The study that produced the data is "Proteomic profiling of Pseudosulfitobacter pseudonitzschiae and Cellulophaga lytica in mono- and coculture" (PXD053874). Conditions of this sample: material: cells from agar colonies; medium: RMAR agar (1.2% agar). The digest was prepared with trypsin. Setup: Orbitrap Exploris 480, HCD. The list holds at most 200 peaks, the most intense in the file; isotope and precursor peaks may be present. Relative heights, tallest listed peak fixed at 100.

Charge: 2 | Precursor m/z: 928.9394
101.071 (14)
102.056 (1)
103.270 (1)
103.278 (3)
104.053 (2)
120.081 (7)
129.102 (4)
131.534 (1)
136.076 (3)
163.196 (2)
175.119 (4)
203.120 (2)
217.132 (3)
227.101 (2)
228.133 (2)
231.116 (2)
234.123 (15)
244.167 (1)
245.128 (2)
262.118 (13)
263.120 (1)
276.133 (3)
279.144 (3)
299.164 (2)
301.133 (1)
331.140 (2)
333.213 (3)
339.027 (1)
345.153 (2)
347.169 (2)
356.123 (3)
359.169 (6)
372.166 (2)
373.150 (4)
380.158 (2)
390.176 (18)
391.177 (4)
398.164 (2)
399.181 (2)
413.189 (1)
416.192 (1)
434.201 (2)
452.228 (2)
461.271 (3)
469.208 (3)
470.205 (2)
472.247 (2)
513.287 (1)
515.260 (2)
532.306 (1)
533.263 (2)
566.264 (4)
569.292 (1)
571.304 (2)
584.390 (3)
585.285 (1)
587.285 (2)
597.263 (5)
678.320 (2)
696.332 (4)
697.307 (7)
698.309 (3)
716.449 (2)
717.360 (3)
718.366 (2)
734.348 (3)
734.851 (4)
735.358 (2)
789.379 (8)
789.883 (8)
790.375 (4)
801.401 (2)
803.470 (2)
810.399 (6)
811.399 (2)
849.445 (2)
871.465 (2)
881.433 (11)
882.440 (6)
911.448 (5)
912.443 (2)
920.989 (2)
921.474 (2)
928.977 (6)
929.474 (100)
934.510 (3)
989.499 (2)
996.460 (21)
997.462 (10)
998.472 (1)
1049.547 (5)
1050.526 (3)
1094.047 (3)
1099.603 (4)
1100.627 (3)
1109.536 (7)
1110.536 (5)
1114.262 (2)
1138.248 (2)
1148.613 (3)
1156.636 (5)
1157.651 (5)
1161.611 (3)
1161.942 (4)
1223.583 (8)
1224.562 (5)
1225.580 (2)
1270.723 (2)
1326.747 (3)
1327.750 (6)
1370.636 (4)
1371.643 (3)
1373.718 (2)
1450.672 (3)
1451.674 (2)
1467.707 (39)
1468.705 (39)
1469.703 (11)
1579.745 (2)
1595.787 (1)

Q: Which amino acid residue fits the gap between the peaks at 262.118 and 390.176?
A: The distance between the peaks is 128.058, which fits the residue mass of glutamine (Q), 128.059.

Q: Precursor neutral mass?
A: Result 1855.864 Da; calc: (m/z − 1.00728) × 2.

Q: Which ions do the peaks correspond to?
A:
  175.119 y1 +R
  452.228 y3 +NY
  566.264 y4 +N
  697.307 y5 +M
  810.399 y6 +L
  881.433 y7 +A
  996.460 y8 +D
  1109.536 y9 +I
  1223.583 y10 +N
  1370.636 y11 +F
  1467.707 y12 +P
  734.348 y12^2+
  1595.787 y13 +Q
  262.118 b2 +NF
  390.176 b3 +Q
  1450.672 y12-17
  789.379 y13-18^2+
  372.166 b3-18
  373.150 b3-17
  470.205 b4-17
  234.123 a2
  217.132 int. PF-28
  228.133 int. NI
  245.128 int. PF
  276.133 int. FQ
  359.169 int. PFN
  587.285 int. PFNID
  101.071 Imm-Q
  104.053 Imm-M
  120.081 Imm-F
  136.076 Imm-Y
  263.120 b2 isotope
  391.177 b3 isotope
  698.309 y5 isotope
  734.851 y12^2+ isotope
  735.358 y12^2+ 2nd isotope
  789.883 y13-18^2+ isotope
  811.399 y6 isotope
  882.440 y7 isotope
  997.462 y8 isotope
  998.472 y8 2nd isotope
  1110.536 y9 isotope
  1371.643 y11 isotope
  1451.674 y12-17 isotope
  1468.705 y12 isotope
  1469.703 y12 2nd isotope

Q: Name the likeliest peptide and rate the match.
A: NFQPFNIDALMNNYR
How sure: confident, 99%

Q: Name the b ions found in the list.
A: b2 and b3.

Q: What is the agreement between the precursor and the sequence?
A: The computed m/z is 928.9411; the error is therefore -1.8 ppm.

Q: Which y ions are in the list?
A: y1, y3, y4, y5, y6, y7, y8, y9, y10, y11, y12 and y13.

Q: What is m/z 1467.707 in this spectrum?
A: Ion y12 is the peak at m/z 1467.707: the last 12 residues (PFNIDALMNNYR), charge 1+.